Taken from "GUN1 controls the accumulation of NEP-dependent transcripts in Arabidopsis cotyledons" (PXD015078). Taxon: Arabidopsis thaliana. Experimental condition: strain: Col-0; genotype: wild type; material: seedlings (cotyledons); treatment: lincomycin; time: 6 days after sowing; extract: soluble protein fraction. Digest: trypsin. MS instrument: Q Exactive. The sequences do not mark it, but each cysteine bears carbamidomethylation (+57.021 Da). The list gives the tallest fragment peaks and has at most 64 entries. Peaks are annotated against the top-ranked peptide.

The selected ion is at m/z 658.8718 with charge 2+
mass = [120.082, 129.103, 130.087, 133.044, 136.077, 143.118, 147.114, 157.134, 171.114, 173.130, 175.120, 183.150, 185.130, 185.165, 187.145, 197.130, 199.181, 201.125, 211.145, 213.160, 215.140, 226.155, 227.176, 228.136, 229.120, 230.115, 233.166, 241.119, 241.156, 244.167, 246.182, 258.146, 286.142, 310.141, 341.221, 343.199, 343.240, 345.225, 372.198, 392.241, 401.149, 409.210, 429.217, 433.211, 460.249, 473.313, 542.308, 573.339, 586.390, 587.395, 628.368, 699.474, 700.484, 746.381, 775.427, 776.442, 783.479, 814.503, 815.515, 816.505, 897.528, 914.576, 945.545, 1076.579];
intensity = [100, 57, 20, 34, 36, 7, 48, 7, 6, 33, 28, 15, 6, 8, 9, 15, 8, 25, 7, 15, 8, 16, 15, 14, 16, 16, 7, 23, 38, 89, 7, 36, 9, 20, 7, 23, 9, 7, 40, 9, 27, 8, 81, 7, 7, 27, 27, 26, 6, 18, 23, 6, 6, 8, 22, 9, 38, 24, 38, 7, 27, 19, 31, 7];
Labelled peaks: 147.114 y1 +K; 244.167 y2 +P; 343.240 y3 +V; 628.368 y6 +GEV; 775.427 y7 +F; 945.545 y9 +GL; 1076.579 y10 +M; 241.156 b2 +[Formyl]-IV; 372.198 b3 +M; 429.217 b4 +G; 542.308 b5 +L; 746.381 b7 +FG; 129.103 y1-H2O; 130.087 y1-NH3; 226.155 y2-H2O; 213.160 a2; 143.118 internal-GL-CO; 171.114 internal-GL; 197.130 internal-VP; 201.125 internal-EV-CO; 229.120 internal-EV; 286.142 internal-GEV; 433.211 internal-FGEV; 120.082 imm(F)
First choice: [Formyl]-IVMGLFGEVVPK
Match probability: 90%
Modifications: formylation on the N-terminus | Calculated monoisotopic mass: 1315.7210 Da | Matched intensity: 51% | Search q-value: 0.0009